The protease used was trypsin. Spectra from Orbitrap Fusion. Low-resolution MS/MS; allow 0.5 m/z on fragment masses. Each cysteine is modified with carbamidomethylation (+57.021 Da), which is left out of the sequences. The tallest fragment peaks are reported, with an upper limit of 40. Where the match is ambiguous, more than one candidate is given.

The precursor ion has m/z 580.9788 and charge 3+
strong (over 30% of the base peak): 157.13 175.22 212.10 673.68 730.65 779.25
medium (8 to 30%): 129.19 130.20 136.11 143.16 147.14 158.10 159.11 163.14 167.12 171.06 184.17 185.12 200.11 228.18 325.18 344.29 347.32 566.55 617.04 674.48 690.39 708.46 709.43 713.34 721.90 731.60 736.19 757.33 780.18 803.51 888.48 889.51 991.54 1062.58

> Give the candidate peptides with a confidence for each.
AIPNLTSRPTPMTWR, very strong

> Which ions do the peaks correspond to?
175.22 → y1
690.39 → y5
888.48 → y7
617.04 → y10++
673.68 → y11++
730.65 → y12++
779.25 → y13++
185.12 → b2
344.29 → y2-NH3
167.12 → b2-H2O
157.13 → a2 or y1-H2O
159.11 → imm. W

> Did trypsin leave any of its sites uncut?
None were missed.

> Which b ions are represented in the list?
b2.

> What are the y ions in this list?
y1, y5, y7, y10, y11, y12 and y13.